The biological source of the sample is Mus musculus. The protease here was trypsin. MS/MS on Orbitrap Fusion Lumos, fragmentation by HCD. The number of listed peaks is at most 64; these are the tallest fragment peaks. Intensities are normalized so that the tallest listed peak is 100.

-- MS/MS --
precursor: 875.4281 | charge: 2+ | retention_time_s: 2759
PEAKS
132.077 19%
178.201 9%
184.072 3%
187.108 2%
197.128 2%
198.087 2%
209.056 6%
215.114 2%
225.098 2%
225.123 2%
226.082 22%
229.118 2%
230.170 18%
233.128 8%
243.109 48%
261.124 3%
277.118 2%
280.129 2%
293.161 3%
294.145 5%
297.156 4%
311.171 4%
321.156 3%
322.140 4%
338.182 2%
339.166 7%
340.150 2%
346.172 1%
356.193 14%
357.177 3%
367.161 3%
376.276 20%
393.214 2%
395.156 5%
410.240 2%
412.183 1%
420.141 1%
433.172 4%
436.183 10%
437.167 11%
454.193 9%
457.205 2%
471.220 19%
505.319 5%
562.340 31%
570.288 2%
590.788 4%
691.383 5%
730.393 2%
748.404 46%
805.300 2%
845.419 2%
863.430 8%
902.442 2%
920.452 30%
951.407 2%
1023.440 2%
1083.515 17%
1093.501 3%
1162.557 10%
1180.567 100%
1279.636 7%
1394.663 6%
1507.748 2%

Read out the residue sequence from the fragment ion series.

The neutral mass of the precursor (m/z 875.4281, 2+) is 1748.842 Da.

y ions in order from the C-terminus, measured from water plus a proton (19.018):
y1 376.276: +357.258 = K(+229.16)
y2 505.319: +129.043 = E
y3 562.340: +57.021 = G
y4 691.383: +129.043 = E
y5 748.404: +57.021 = G
y6 863.430: +115.026 = D
y7 920.452: +57.022 = G
y8 1083.515: +163.063 = Y
y9 1180.567: +97.052 = P
y10 1279.636: +99.069 = V
y11 1394.663: +115.027 = D
y12 1507.748: +113.085 = L/I
Gap between the last y ion and the whole peptide (MH+): 242.10 = maybe N + Q; order not shown

b ladder as read from the N-terminus, with a proton (1.007) as the base:
b2 243.109: +242.102 = maybe N + Q; order not shown
b3 356.193: +113.084 = L/I
b4 471.220: +115.027 = D
b5 570.288: +99.068 = V

Together the steps give <gap 242.102>LDVPYGDGEGEK(tmt), with each open stretch written as its mass. Read L as L or I.

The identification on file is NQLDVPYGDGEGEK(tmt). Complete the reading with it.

242.102 Da is NQ, whose residues add up to 242.102.
Peptide mass: 1748.842 Da (calculated).

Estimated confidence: high, 99%
Marked peaks: 197.128 (internal VP) | 215.114 (a2) | 225.098 (b2-H2O) | 226.082 (b2-NH3) | 229.118 (internal LD) | 230.170 (whole tag) | 233.128 (internal PY-CO) | 243.109 (b2) | 261.124 (internal PY) | 338.182 (b3-H2O) | 339.166 (b3-NH3) | 356.193 (b3) | 357.177 (internal QLD) | 376.276 (y1) | 433.172 (internal PYGD) | 454.193 (b4-NH3) | 471.220 (b4) | 505.319 (y2) | 562.340 (y3) | 570.288 (b5) | 590.788 (y9 2+) | 691.383 (y4) | 730.393 (y5-H2O) | 748.404 (y5) | 845.419 (y6-H2O) | 863.430 (y6) | 902.442 (y7-H2O) | 920.452 (y7) | 1083.515 (y8) | 1162.557 (y9-H2O) | 1180.567 (y9) | 1279.636 (y10) | 1394.663 (y11) | 1507.748 (y12)